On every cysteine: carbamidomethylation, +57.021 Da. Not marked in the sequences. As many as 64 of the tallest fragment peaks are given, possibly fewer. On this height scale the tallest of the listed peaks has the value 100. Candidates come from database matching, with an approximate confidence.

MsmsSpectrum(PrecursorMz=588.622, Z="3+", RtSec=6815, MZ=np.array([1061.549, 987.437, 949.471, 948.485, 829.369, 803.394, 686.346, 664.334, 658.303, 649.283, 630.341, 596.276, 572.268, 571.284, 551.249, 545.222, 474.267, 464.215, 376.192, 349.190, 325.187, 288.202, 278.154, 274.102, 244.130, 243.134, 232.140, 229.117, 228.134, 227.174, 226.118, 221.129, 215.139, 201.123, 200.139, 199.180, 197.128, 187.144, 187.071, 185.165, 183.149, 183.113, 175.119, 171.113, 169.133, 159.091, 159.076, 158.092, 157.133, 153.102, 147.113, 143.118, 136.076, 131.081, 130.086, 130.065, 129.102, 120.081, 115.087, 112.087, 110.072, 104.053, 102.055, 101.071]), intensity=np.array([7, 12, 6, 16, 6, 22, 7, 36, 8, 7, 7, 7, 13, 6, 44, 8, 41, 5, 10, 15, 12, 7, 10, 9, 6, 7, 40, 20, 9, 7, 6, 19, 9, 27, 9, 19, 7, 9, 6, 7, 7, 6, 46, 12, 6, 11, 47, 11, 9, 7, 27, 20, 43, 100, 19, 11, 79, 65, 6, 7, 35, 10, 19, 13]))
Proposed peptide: SAN(+0.98)GDKEIGNIISDAMK
Confidence in the match: confident, 98%
PTMs: deamidation on N3
Elemental formula: C72H122N20O29S
Monoisotopic mass: 1762.8407 Da
From protein: 60 kDa heat shock protein, mitochondrial (HSPD1, P10809)
Residues: 175-191
Taxon: Homo sapiens
Measured neutral mass: 1762.844 Da
Order taken from the database: S1-A2, G4-I8, G9-N10
Annotated peaks: 131.081 = a2 | 129.102 = y1-H2O | 159.076 = b2 | 551.249 = y5 | 664.334 = y6 | 147.113 = y1 | 803.394 = y15²⁺ | 102.055 = E immonium | 130.086 = y1-NH3 | 948.485 = y9 | 349.190 = y3 | 987.437 = b10 | 278.154 = y2 | 104.053 = M immonium | 274.102 = b3 | 464.215 = y4

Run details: Sample species: Homo sapiens. Sample details: strain: primary erythroid progenitor (CFU-E) cells; material: whole cell lysate; clinical group: healthy donor; treatment: unstimulated, growth factor deprived; method: label-free LC-MS/MS, Q Exactive. Precursors were fragmented using HCD.